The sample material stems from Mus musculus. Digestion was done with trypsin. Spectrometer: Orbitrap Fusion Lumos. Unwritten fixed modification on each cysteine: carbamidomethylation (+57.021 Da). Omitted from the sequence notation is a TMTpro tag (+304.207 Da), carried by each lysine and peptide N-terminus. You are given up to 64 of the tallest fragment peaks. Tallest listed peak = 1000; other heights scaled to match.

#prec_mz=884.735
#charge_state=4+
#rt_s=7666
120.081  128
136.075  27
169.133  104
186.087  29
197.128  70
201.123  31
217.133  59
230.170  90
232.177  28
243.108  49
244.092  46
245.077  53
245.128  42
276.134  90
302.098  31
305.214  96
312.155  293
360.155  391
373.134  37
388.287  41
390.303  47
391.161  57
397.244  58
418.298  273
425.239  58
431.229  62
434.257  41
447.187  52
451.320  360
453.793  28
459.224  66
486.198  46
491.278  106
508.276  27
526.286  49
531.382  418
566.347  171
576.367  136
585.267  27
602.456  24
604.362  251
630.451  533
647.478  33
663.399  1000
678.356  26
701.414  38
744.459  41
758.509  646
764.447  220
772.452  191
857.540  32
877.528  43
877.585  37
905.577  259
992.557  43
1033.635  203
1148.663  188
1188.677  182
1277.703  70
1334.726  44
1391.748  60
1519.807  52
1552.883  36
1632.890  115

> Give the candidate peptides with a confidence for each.
LLVQFQDEGGQLLGSPFDVPVDITPDK
Chance of being right: 99%

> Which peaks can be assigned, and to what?
120.081 is F immonium | 169.133 is int. VP-CO | 186.087 is int. GQ | 197.128 is int. VP | 217.133 is int. PF-CO | 243.108 is int. GGQ | 244.092 is int. QD | 245.077 is int. DE | 245.128 is int. PF | 276.134 is int. QF | 302.098 is int. DEG | 305.214 is tag ion | 312.155 is int. DVP | 360.155 is int. PFD | 373.134 is int. QDE | 390.303 is a1 | 391.161 is int. FQD | 418.298 is b1 | 425.239 is int. PVDI | 447.187 is int. SPFD | 451.320 is y1 | 459.224 is int. PFDV | 526.286 is int. PVDIT | 531.382 is b2 | 566.347 is y2 | 602.456 is a3 | 630.451 is b3 | 663.399 is y3 | 758.509 is b4 | 764.447 is y4 | 877.528 is y5 | 877.585 is a5 | 905.577 is b5 | 992.557 is y6 | 1033.635 is b6 | 1148.663 is b7 | 1188.677 is y8 | 1277.703 is b8 | 1334.726 is b9 | 1391.748 is b10 | 1519.807 is b11 | 1632.890 is b12